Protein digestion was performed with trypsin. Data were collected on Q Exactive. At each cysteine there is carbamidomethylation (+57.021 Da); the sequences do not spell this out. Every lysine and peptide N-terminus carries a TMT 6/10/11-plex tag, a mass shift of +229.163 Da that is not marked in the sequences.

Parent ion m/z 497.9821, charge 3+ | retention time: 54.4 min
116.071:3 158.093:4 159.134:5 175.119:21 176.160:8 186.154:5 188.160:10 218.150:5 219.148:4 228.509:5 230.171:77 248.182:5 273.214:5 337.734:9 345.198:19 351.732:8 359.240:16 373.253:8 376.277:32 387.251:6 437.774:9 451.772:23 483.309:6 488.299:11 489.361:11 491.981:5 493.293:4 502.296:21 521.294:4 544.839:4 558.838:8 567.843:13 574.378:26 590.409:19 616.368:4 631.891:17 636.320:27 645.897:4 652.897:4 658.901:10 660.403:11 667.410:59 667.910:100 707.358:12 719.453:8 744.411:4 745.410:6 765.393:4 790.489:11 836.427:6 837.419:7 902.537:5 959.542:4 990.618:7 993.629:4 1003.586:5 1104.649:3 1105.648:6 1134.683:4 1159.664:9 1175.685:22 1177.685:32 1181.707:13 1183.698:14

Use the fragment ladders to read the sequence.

Precursor m/z 497.9821 at 3+ works out to 1490.924 Da neutral mass.

y ions read from the C-terminal end; the starting point is water plus a proton (19.018):
y1 376.277: +357.259 = K(+229.16)
y2 489.361: +113.084 = L/I
y3 590.409: +101.048 = T
y4 719.453: +129.044 = E
y5 790.489: +71.036 = A
From the end of the y ladder to the whole peptide (MH+): 701.44 = maybe D + K(+229.16), after taking off the terminal +229.16; order not shown

b series, read from the N-terminus, beginning at a proton (1.007):
b1 345.198: +344.191 = D with the terminal +229.16
b(n) 902.537: +557.339 = a gap, left open
b(n) 1003.586: +101.049 = T
MH+ minus water minus the last b ion: 470.34 = maybe K(+229.16) + L/I; order not shown

b 345.198 plus y 790.489 differs from the neutral mass plus two protons by 357.25 = K(+229.16)

Peptide matched to the spectrum: DKAETLK, computed mass 1490.928 Da. Telling L from I takes more than these masses.

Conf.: 0.99
What each peak is:
376.28	y1 +K
489.36	y2 +L
590.41	y3 +T
719.45	y4 +E
790.49	y5 +A
574.38	y6(2+) +K
345.20	b1 +D
351.73	b2(2+) +K
387.25	b3(2+) +A
902.54	b4 +E
451.77	b4(2+)
1003.59	b5 +T
502.30	b5(2+)
558.84	b6(2+) +L
493.29	b5-18(2+)
491.98	precursor-18(3+)
230.17	cleaved tag